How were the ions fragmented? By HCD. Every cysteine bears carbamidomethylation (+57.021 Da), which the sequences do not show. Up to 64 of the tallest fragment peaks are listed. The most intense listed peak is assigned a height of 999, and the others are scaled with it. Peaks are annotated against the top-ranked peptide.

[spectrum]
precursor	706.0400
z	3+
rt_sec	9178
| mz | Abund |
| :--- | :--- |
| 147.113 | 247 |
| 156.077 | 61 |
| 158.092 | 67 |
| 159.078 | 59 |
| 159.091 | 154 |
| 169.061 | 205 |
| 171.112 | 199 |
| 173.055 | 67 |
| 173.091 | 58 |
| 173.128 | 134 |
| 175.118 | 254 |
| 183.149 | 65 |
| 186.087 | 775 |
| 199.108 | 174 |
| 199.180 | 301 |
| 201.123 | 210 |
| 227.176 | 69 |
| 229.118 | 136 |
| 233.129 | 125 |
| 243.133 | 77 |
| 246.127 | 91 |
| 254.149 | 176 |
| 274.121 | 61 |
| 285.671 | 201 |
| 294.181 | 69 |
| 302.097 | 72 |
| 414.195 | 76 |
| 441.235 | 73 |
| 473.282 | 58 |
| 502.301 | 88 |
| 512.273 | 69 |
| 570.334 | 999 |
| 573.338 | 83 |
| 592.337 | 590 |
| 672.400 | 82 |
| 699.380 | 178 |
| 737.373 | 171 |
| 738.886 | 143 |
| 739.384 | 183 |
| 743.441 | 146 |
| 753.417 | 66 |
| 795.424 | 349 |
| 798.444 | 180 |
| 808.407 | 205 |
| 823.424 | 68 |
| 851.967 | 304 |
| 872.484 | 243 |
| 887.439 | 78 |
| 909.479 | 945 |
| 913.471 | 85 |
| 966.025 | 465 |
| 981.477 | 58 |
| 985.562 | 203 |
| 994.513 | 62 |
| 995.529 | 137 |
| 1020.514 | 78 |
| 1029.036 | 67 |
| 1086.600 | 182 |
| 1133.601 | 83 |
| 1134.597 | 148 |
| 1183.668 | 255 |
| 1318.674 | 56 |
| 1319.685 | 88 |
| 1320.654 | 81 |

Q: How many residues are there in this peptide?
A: The peptide is 18 residues long.

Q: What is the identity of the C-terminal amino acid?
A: Residue: arginine (R).

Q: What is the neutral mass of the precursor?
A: 2115.098 Da, which is the difference m/z − 1.00728 multiplied by 3.

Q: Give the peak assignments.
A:
175.118 → y1
473.282 → y4
570.334 → y5
285.671 → y5^2+
699.380 → y6
798.444 → y7
913.471 → y8
1320.654 → y11
738.886 → y12^2+
795.424 → y13^2+
851.967 → y14^2+
909.479 → y15^2+
966.025 → y16^2+
186.087 → b2
414.195 → b4
1318.674 → b11
169.061 → b2-17
158.092 → a2
199.180 → int. IL-28
201.123 → int. ID-28
227.176 → int. IL
229.118 → int. ID
739.384 → y12^2+ iso1
1319.685 → b11 iso1

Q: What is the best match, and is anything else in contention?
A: ANIDILRPYFDVEPAQVR
Certainty: 0.90

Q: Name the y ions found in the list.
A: y1, y4, y5, y6, y7, y8, y11, y12, y13, y14, y15 and y16.

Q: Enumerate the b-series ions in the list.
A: b2, b4 and b11.

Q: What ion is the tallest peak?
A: m/z 570.334 corresponds to y5, i.e. the last 5 residues (PAQVR), charge 1+.

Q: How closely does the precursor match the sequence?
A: The calculated m/z is 706.0444, so the error is -6.2 ppm.